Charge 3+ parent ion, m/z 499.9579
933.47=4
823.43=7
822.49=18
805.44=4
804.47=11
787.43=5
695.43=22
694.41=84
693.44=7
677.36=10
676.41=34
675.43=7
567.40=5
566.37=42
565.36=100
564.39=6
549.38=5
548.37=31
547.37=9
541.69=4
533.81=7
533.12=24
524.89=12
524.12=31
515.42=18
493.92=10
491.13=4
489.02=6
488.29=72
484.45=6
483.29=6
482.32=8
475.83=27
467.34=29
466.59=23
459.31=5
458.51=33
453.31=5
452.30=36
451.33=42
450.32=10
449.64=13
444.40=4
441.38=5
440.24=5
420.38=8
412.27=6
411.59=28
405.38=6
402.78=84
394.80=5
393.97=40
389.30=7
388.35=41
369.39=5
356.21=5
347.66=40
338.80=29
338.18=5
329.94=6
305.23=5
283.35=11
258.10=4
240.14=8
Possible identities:
  (+304.21)-ELEEELK(+304.21) 20%
  (+304.21)-EIEEELK(+304.21) 20%
  (+304.21)-ELEEEIK(+304.21) 20%
  (+304.21)-LEEEEIK(+304.21) 20%
Precursor neutral mass: 1496.852 Da
Fragment annotation (best match): y4²⁺ = 411.59; y1 = 451.33; prec-H2O³⁺ = 493.92; b6-H2O²⁺ = 515.42; b6²⁺ or y6-H2O²⁺ = 524.12; y6²⁺ = 533.12; b2 = 547.37; y2 = 564.39; y3-H2O = 675.43; b3 = 676.41; b3 isotope = 677.36; y3 = 693.44; b4-H2O = 787.43; y4-H2O = 804.47; y4 = 822.49; y4 isotope = 823.43

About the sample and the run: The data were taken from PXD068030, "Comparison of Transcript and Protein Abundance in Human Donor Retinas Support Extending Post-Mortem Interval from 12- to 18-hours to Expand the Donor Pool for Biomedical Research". The sample was sourced from Homo sapiens. Cleavage enzyme: trypsin. Tandem mass spectra were obtained on Orbitrap Eclipse by means of CID fragmentation. Fragments were measured at unit resolution, so match them within 0.5 m/z.